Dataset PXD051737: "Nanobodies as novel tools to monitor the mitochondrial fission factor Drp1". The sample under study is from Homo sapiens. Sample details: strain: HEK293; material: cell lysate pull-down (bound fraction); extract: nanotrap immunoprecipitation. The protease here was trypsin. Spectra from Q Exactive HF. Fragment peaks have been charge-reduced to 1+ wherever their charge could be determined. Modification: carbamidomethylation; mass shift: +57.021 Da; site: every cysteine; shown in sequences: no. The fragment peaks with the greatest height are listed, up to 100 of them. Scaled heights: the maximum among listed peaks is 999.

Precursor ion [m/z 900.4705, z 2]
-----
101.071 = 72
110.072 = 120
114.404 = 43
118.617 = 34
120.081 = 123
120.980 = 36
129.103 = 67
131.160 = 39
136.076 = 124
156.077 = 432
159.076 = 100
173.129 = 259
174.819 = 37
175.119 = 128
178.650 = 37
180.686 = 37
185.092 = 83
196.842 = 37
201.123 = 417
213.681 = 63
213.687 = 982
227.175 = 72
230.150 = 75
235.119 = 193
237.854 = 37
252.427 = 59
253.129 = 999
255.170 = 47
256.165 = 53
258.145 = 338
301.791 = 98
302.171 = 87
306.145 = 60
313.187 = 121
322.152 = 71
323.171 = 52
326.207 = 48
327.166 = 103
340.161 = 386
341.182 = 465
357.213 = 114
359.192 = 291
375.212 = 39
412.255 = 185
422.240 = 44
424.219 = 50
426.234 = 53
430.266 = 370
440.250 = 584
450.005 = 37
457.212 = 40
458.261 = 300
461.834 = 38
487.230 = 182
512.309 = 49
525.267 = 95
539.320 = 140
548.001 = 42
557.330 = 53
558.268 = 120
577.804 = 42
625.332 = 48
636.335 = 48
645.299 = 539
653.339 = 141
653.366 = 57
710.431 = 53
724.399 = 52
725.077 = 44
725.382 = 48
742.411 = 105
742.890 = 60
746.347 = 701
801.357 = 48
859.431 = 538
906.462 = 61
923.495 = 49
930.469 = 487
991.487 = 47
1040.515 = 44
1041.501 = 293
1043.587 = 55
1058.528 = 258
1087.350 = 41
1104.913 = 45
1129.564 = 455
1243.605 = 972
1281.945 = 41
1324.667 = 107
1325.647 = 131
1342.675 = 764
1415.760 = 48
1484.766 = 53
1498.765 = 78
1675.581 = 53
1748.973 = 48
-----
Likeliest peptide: SLTGVVNAQALTSAFSPH (99%)
PTMs: none; Chemical formula: C79H126N22O26; Precursor mass error: +2.8 ppm; Protein: D-3-phosphoglycerate dehydrogenase (PHGDH, O43175); Protein's organism: Homo sapiens; Specificity: one end was not made by the enzyme; Order not shown by the fragments: S1-L2
Peaks accounted for: 253.13 is y2 | 1243.61 is y12 | 1342.68 is y13 | 746.35 is y7 | 440.25 is b5-H2O | 645.30 is y6 | 859.43 is y8 | 930.47 is y9 | 341.18 is b4-H2O | 1129.56 is y11 | 156.08 is y1 | 201.12 is b2 | 340.16 is y3 | 430.27 is a5 | 258.15 is int TGV | 458.26 is b5 | 1041.50 is y10-NH3 | 359.19 is b4 | 173.13 is a2 | 1058.53 is y10 | 235.12 is y2-H2O | 487.23 is y4 | 539.32 is b6-H2O | 1325.65 is y13-NH3 | 120.08 is imm F | 313.19 is int VVN | 558.27 is y5 | 110.07 is imm H | 357.21 is int TGVV | 1324.67 is y13-H2O | 742.41 is b8 | 159.08 is int TG | 302.17 is b3 | 185.09 is int SP | 1498.77 is y15 | 101.07 is imm Q | 322.15 is y3-H2O | 306.15 is int SAF | 653.37 is b7-H2O | 557.33 is b6 | 256.17 is int GVV | 724.40 is b8-H2O | 923.50 is b10-H2O | 725.38 is b8-NH3 | 1040.52 is y10-H2O